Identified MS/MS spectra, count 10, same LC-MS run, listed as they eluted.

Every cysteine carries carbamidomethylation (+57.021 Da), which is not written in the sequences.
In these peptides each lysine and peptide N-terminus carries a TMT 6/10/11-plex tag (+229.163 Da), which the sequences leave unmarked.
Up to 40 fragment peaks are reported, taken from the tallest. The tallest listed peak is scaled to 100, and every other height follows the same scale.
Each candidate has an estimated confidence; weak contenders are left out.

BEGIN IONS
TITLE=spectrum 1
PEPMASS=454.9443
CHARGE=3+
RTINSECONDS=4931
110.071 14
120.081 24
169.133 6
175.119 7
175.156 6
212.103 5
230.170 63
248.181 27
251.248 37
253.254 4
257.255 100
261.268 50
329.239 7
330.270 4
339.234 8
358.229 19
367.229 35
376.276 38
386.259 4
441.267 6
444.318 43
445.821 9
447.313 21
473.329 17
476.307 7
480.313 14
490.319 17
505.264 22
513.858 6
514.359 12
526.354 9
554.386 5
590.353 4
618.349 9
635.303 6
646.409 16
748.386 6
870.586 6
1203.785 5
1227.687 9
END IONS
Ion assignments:
- y1+ +K, 376.276
- y2+ +N, 490.319
- y4+ +GV, 646.409
- b1+ +Q, 358.229
- b2+ +M[Oxidation], 505.264
- b3+ +I, 618.349
- b2-CH4SO+, 441.267
- a3+, 590.353
- cleaved tag, 230.170
Leading candidate: QM[Oxidation]IVGVNK
ID confidence: confident, 99%
Calculated monoisotopic mass: 1361.8107 Da; Bond coverage: 6 of 7

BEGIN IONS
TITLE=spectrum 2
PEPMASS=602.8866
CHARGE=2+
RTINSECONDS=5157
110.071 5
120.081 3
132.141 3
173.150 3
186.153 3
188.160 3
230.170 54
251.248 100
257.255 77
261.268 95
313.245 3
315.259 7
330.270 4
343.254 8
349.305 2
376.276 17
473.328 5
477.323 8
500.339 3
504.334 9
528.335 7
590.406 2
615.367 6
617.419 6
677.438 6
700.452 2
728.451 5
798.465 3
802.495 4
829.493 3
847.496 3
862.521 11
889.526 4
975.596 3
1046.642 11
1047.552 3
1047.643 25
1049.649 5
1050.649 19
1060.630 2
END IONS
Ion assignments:
- y1+ +K, 376.276
- y2+ +T, 477.323
- y3+ +I, 590.406
- y4+ +S, 677.438
- y6+ +GQ, 862.521
- b1+ +L, 343.254
- b3+ +GQ, 528.335
- b4+ +S, 615.367
- b5+ +I, 728.451
- b6+ +T, 829.493
- a1+, 315.259
- a3+, 500.339
- a5+, 700.452
- cleaved tag, 230.170
Leading candidate: LGQSITK
ID confidence: confident, 99%
Calculated monoisotopic mass: 1203.7593 Da; Bond coverage: 5 of 6; Protein: Deleted in lung and esophageal cancer protein 1 (MGAL_10B017190, A0A8B6CZ47)

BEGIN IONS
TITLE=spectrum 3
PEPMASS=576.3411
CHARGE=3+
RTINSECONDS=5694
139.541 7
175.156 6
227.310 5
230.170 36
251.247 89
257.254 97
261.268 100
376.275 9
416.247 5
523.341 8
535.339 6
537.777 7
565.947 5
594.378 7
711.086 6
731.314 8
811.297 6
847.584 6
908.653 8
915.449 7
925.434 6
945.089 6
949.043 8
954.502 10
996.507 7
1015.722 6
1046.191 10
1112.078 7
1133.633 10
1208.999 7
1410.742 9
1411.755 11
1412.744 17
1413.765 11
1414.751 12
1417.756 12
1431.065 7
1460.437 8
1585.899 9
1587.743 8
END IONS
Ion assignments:
- y1+ +K, 376.275
- y2+ +F, 523.341
- y3+ +A, 594.378
- y7+, 954.502
- b1+ +W, 416.247
- b6+, 1133.633
- cleaved tag, 230.170
Leading candidate: WKGESSAFK
ID confidence: probable, 90%
Calculated monoisotopic mass: 1726.0022 Da; Bond coverage: 5 of 8; Protein: Uncharacterized protein (MGAL_10B067292, A0A8B6BK61)

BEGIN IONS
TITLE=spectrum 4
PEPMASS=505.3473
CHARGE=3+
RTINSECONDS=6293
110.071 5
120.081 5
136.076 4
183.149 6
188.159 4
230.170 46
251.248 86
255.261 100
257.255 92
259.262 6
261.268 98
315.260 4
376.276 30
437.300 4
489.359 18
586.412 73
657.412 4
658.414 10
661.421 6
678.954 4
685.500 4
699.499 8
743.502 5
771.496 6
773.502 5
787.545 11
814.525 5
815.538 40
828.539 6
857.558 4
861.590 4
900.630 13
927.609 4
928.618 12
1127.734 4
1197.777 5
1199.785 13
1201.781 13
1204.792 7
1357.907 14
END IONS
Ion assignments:
- y1+ +K, 376.276
- y2+ +L, 489.359
- y3+ +P, 586.412
- y4+ +I, 699.499
- y5+ +E, 828.539
- y6+ +V, 927.609
- b3+ +KVE, 815.538
- b4+ +I, 928.618
- a3+, 787.545
- a4+, 900.630
- cleaved tag, 230.170
Leading candidate: KVEIPLK
ID confidence: confident, 99%
Calculated monoisotopic mass: 1513.0212 Da; Bond coverage: 6 of 6; Protein: Calponin-homology (CH) domain-containing protein (MGAL_10B092334B, A0A8B6CEG0)

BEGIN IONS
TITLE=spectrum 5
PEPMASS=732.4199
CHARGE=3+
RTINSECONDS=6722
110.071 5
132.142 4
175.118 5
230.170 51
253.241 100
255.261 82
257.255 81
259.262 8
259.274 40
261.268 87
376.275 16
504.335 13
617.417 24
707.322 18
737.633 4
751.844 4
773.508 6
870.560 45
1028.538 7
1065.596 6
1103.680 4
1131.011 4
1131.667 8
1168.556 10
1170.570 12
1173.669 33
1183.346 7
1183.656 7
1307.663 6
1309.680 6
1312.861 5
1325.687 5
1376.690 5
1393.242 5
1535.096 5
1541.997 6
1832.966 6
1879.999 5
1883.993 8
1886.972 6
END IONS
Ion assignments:
- y1+ +K, 376.275
- y2+ +Q, 504.335
- y3+ +L, 617.417
- y5+ +GV, 773.508
- y6+ +P, 870.560
- y8+ +FN, 1131.667
- b4+, 707.322
- b7+ +KFN, 1325.687
- cleaved tag, 230.170
Leading candidate: TCTDKFNPGVLQK
ID confidence: confident, 99%
Calculated monoisotopic mass: 2194.2389 Da; Bond coverage: 7 of 12; Protein: alpha-L-fucosidase (MGAL_10B090595, A0A8B6FU21)

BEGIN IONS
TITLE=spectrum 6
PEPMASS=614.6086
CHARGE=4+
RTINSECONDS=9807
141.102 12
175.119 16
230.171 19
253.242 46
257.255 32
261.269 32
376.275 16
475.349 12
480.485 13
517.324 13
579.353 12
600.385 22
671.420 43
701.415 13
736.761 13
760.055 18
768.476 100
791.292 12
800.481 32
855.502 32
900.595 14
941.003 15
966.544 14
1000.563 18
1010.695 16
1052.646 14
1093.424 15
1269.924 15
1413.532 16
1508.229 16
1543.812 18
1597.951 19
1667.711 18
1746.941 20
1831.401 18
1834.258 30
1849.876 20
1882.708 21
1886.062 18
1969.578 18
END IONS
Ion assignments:
- y1+ +R, 175.119
- y5+, 600.385
- y6+ +A, 671.420
- y7+ +P, 768.476
- y8+ +S, 855.502
- b4+, 900.595
- b7++ +AAD, 579.353
- b9++ +IM, 701.415
- y9-NH3+, 966.544
- cleaved tag, 230.171
Leading candidate: ALKEAADIMAQSPAAIQLR
ID confidence: probable, 90%
Calculated monoisotopic mass: 2454.4034 Da; Bond coverage: 8 of 18

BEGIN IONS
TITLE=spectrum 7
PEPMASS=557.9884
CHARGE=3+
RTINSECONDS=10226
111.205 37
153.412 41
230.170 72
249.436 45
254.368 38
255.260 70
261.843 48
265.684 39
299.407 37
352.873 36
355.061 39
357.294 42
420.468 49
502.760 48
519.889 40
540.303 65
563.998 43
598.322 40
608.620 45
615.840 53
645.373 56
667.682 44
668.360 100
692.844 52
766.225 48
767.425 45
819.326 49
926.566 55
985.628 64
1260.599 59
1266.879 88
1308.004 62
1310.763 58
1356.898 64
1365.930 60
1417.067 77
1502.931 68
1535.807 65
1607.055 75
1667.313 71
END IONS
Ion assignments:
- y4+, 645.373
- b2+ +FY, 540.303
- b4+ +GA, 668.360
- b5+ +V, 767.425
- cleaved tag, 230.170
Leading candidate: FYGAVFLPDGK
ID confidence: probable, 90%
Calculated monoisotopic mass: 1670.9438 Da; Bond coverage: 4 of 10; Protein: Uncharacterized protein (MGAL_10B014376, A0A8B6HNV5)

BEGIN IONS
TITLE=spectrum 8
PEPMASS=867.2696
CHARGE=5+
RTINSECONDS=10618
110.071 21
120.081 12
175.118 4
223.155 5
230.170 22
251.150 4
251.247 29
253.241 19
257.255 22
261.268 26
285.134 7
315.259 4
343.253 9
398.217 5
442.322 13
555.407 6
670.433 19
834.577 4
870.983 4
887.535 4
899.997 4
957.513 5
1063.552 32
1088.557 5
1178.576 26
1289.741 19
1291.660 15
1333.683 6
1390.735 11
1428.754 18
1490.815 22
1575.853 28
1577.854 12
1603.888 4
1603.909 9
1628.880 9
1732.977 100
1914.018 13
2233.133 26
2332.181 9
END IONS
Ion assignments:
- y3+ +KTK, 834.577
- y7+, 1289.741
- y9+ +SN, 1490.815
- y10+ +I, 1603.909
- y11++ +H, 870.983
- b4+, 887.535
- b9+, 1428.754
- b11+ +VT, 1628.880
- b13++ +VA, 899.997
- b14+ +D, 1914.018
- b14++, 957.513
- b16++ +FD, 1088.557
- b17+ +G, 2233.133
- b18+ +V, 2332.181
- b2-H2O+, 398.217
- imm H, 110.071
- imm F, 120.081
- cleaved tag, 230.170
Leading candidate: EGNKPESIDVTVADFDGVLFHISNPENDKTK
ID confidence: probable, 90%
Calculated monoisotopic mass: 4331.3097 Da; Bond coverage: 13 of 30; Protein: Arp2/3 complex 34 kDa subunit (MGAL_10B049048, A0A8B6CTE1)

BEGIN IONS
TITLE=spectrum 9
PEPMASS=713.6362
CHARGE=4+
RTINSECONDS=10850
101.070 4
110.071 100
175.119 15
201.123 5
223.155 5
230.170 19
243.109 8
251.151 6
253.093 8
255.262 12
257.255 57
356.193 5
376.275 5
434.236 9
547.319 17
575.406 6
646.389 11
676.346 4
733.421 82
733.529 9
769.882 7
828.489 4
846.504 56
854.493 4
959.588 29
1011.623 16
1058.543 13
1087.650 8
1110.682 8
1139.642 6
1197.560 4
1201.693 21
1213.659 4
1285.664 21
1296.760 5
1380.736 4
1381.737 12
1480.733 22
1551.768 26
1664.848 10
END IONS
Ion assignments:
- y1+ +R, 175.119
- y4+ +STA, 434.236
- y5+ +I, 547.319
- y6+ +V, 646.389
- y7+ +S, 733.421
- y8+ +I, 846.504
- y9+ +L, 959.588
- y10+ +Q, 1087.650
- y11+ +N, 1201.693
- b7+, 1058.543
- b9+ +LN, 1285.664
- y8-H2O+, 828.489
- y12-H2O+, 1296.760
- IS internal, 201.123
- NQ internal, 243.109
- HD internal, 253.093
- INQ internal, 356.193
- imm Q, 101.070
- imm H, 110.071
- cleaved tag, 230.170
Leading candidate: LRDENSNLNHDINQLISVISTAR
ID confidence: confident, 99%
Calculated monoisotopic mass: 2850.5151 Da; Bond coverage: 11 of 22; Protein: Golgin subfamily B member 1 (MGAL_10B045670, A0A8B6HSS0)

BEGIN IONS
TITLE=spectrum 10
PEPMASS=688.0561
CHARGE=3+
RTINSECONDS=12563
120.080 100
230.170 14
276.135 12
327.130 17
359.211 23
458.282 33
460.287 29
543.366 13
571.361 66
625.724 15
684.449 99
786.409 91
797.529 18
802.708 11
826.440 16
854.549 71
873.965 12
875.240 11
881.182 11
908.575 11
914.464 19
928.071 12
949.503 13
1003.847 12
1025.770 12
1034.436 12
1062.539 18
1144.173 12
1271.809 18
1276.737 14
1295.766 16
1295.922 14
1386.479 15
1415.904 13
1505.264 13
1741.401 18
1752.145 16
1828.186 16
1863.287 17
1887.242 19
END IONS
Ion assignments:
- y4+, 460.287
- y7+ +PND, 786.409
- y8+ +Q, 914.464
- b1+ +E, 359.211
- b2+ +V, 458.282
- b3+ +I, 571.361
- b4+ +L, 684.449
- b5+ +I, 797.529
- b6+ +G, 854.549
- b9+ +FFQ, 1276.737
- a3+, 543.366
- FQ internal, 276.135
- PND internal, 327.130
- imm F, 120.080
- cleaved tag, 230.170
Leading candidate: EVILIGFFQPNDALTR
ID confidence: confident, 99%
Calculated monoisotopic mass: 2061.1462 Da; Bond coverage: 9 of 15; Protein: Mannose-1-phosphate guanylyltransferase (MGAL_10B027712, A0A8B6DB59)

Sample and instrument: Material from Mytilus galloprovincialis was analysed. Sample details: run type: fraction series; material: gills; mixed conditions: control, solvent control (acetone) and TDCPP 10 µg/L at 7 and 28 days; extract: high pH reversed-phase peptide fraction; fraction: fraction 7. The digesting enzyme was trypsin. The instrument in this experiment was LTQ Orbitrap Elite.